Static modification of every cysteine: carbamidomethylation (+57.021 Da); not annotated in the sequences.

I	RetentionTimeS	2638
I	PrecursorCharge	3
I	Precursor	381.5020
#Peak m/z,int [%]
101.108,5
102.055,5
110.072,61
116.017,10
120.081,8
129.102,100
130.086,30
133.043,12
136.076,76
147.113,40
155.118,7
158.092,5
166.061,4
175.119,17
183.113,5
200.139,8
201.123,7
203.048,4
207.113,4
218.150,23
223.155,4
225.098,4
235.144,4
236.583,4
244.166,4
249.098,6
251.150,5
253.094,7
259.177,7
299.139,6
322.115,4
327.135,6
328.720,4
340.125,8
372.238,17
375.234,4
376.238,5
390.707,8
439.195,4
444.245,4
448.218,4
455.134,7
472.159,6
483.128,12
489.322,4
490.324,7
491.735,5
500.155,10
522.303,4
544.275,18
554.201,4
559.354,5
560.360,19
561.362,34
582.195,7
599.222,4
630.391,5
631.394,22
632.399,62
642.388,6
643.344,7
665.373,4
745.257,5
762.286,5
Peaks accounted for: 147.113 y1, 218.150 y2, 544.275 y4, 643.344 y5, 390.707 y6^2, 448.218 y7^2, 491.735 y8^2, 500.155 b4, 599.222 b5, 762.286 b6, 129.102 y1-H2O, 130.086 y1-NH3, 200.139 y2-H2O, 201.123 y2-NH3, 483.128 b4-NH3, 582.195 b5-NH3, 745.257 b6-NH3, 133.043 a1, 472.159 a4, 225.098 internal-N[Deamidated]H-CO, 253.094 internal-N[Deamidated]H, 299.139 internal-YY-CO, 322.115 internal-SN[Deamidated]H-H2O, 327.135 internal-YY, 340.125 internal-SN[Deamidated]H, 439.195 internal-SN[Deamidated]HV, 101.108 K immonium, 110.072 H immonium, 136.076 Y immonium
Assignment: CSN[Deamidated]HVYYAK (confidence 99%)
Modifications: deamidation on N3; Elemental formula: C50H71N13O16S; Bonds covered: 8 of 8; Source protein: Acrosin-binding protein (ACRBP, Q8NEB7); Location: 111-119; Protein's organism: Homo sapiens; Observed mass: 1141.484 Da; Order not shown by the fragments: none

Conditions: The sample is from Homo sapiens. Conditions of this sample: material: ejaculated spermatozoa. Digest: trypsin. Fragmentation = HCD.